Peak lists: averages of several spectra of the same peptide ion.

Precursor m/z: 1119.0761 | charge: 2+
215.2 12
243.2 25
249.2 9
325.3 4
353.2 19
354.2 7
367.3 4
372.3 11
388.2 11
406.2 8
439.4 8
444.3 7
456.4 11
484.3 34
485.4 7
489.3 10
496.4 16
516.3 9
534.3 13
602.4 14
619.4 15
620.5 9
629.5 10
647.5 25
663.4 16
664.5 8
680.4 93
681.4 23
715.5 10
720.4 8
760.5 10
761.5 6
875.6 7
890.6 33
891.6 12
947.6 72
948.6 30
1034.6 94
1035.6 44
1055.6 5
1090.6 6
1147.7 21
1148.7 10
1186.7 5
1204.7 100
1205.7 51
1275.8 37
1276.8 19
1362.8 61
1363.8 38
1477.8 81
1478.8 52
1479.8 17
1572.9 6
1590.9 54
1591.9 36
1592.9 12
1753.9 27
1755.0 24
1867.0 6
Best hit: LEQLYIDSAGLSGPLPSSFSR - 99%
Monoisotopic mass: 2236.1376 Da; Bond coverage: 14 of 20
Annotation: y4 = 496.4, y6 +PS = 680.4, y8 +PL = 890.6, y9 +G = 947.6, y10 +S = 1034.6, y11 +L = 1147.7, y12 +G = 1204.7, y13 +A = 1275.8, y14 +S = 1362.8, y15 +D = 1477.8, y16 +I = 1590.9, y17 +Y = 1753.9, y18 +L = 1867.0, b2 +LE = 243.2, b4 +QL = 484.3, b5 +Y = 647.5, b6 +I = 760.5, b7 +D = 875.6, b10 +SAG = 1090.6, y6-NH3 = 663.4, y16-H2O = 1572.9, b3-H2O = 353.2, a2 = 215.2, a4 = 456.4, a5 = 619.4, b5-H2O or y13-H2O^2 = 629.5, b4 iso1 = 485.4, y6-NH3 iso1 = 664.5, y6 iso1 = 681.4, b6 iso1 = 761.5, y8 iso1 = 891.6, y9 iso1 = 948.6, y10 iso1 = 1035.6, y11 iso1 = 1148.7, y12 iso1 = 1205.7, y13 iso1 = 1276.8, y14 iso1 = 1363.8, y15 iso1 = 1478.8, y16 iso1 = 1591.9, y17 iso1 = 1755.0

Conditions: Species sampled: Zea mays. Peptide fragmentation: HCD. Fragment m/z values are accurate only to about 0.5.